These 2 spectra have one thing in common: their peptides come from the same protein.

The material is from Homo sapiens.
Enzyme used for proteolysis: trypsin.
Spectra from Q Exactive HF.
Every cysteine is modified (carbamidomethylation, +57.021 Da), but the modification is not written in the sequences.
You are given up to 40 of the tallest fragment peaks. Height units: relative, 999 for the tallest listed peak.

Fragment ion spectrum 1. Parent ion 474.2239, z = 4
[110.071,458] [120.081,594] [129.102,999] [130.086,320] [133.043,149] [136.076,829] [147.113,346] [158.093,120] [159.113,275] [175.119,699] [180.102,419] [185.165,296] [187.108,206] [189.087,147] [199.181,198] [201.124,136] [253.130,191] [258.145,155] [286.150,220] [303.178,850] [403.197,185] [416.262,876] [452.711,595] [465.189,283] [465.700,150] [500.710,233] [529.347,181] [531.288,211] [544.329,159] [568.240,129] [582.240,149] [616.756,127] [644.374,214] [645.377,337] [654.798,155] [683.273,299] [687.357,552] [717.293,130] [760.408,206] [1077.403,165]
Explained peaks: 175.119 is y1; 303.178 is y2; 416.262 is y3; 529.347 is y4; 644.374 is y5; 465.189 is b8 2+; 500.710 is b9 2+; 582.240 is b10 2+; 683.273 is b12 2+; 158.093 is y1-NH3; 286.150 is y2-NH3; 717.293 is b6-H2O; 616.756 is b11-H2O 2+; 133.043 is a1; 189.087 is int TS; 258.145 is int KE; 110.071 is immonium H; 136.076 is immonium Y
Candidates:
1) CKETSEHGAYSDLLQR	confident, 98%

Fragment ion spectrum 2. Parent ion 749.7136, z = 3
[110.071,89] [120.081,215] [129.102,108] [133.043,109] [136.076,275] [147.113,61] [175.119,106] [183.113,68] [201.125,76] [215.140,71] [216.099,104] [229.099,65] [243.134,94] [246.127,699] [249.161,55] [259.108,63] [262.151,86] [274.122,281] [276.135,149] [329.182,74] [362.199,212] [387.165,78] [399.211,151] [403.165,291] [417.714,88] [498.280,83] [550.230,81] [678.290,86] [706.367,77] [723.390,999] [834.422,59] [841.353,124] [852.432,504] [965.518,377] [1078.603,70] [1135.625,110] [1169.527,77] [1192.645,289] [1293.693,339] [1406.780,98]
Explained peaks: 175.119 is y1; 262.151 is y2; 399.211 is y3; 498.280 is y4; 723.390 is y6; 362.199 is y6 2+; 852.432 is y7; 965.518 is y8; 1078.603 is y9; 1135.625 is y10; 1192.645 is y11; 1293.693 is y12; 1406.780 is y13; 274.122 is b2; 403.165 is b3; 550.230 is b4; 678.290 is b5; 841.353 is b6; 1169.527 is b10; 706.367 is y6-NH3; 834.422 is y7-H2O; 417.714 is y7-H2O 2+; 133.043 is a1; 246.127 is a2; 215.140 is int LT; 216.099 is int TGG; 243.134 is int LE; 276.135 is int FQ; 329.182 is int LTGG; 110.071 is immonium H; 120.081 is immonium F; 136.076 is immonium Y
Candidates:
1) CLEFQYLTGGLIEPQVHSR	confident, 99%

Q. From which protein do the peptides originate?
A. Isoform 3 of Dystonin (DST, Q03001-3).